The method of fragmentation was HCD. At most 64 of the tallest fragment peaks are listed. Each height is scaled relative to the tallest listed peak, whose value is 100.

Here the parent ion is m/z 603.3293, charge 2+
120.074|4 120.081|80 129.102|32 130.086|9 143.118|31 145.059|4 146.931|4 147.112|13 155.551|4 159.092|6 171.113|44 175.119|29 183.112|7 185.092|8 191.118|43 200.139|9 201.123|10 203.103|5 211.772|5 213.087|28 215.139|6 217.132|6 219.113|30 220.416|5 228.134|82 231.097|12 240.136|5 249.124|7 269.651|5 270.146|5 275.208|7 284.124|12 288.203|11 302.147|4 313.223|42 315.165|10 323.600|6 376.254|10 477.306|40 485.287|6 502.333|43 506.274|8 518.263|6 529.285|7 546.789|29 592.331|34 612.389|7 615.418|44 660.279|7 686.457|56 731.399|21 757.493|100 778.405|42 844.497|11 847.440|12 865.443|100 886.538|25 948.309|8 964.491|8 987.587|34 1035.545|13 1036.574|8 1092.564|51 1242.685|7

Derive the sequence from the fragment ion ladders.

For precursor m/z 603.3293 and charge 2+: neutral mass 1204.644 Da.

Stepping through the y ions from the C-terminus, beginning from water plus a proton (19.018):
y1 147.112: +128.094 = K
y2 275.208: +128.096 = K
y3 376.254: +101.046 = T
y4 477.306: +101.052 = T
y5 592.331: +115.025 = D
y6 778.405: +186.074 = W
y7 865.443: +87.038 = S
y9 1035.545: +170.102 = a gap that fits A + V, or G + L/I (order open)
y10 1092.564: +57.019 = G
Going from the last y ion to the whole peptide (MH+): 113.09 = L/I

b series (read from the N-terminus; start 1.007, a proton):
b2 171.113: +170.106 = a gap that fits A + V, or G + L/I (order open)
b3 228.134: +57.021 = G

Across the two ladders, b 228.134 to the complement of y 865.443: 113.08 = L/I

It matches IGGLSWDTTKK, which is 1204.645 Da by calculation. The mass differences alone cannot distinguish L from I.

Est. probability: 99%
Fragment assignments: y1 at 147.112; y2 at 275.208; y3 at 376.254; y4 at 477.306; y5 at 592.331; y6 at 778.405; y7 at 865.443; y9 at 1035.545; y10 at 1092.564; y10 2+ at 546.789; b2 at 171.113; b3 at 228.134; y1-H2O at 129.102; y1-NH3 at 130.086; y7-H2O at 847.440; a2 at 143.118; a3 at 200.139; internal-GGLS at 315.165; immonium W at 159.092